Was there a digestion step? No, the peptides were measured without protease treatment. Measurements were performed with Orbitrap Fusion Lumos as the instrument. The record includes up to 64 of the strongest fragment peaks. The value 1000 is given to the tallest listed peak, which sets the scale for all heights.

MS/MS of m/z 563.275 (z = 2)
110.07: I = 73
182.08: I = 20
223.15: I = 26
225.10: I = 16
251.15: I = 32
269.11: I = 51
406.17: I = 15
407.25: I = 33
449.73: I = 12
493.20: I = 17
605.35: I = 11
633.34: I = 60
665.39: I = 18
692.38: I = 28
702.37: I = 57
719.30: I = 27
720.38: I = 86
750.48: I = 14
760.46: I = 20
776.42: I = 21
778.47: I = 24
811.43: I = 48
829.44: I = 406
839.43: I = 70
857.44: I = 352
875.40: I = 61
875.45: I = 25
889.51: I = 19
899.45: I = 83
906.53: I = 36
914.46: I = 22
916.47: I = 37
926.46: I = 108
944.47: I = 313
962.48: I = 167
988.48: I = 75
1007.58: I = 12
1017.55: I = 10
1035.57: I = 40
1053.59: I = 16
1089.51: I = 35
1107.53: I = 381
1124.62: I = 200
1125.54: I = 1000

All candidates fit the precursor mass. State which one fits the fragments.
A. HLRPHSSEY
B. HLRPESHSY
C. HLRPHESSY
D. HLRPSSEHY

Answer: B
Matched fragment ions of the b and y series: 7 for A, 13 for B, 9 for C and 7 for D.

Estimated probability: 0.99
Fragment ions: 110.07: imm. H, 182.08: y(1), 223.15: a(2), 251.15: b(2), 269.11: y(2), 406.17: y(3), 407.25: b(3), 493.20: y(4), 605.35: a(5), 633.34: b(5), 692.38: a(6), 702.37: b(6)-H2O, 719.30: y(6), 720.38: b(6), 829.44: a(7), 839.43: b(7)-H2O, 857.44: b(7), 875.40: y(7), 916.47: a(8), 926.46: b(8)-H2O, 944.47: b(8), 988.48: y(8), 1125.54: p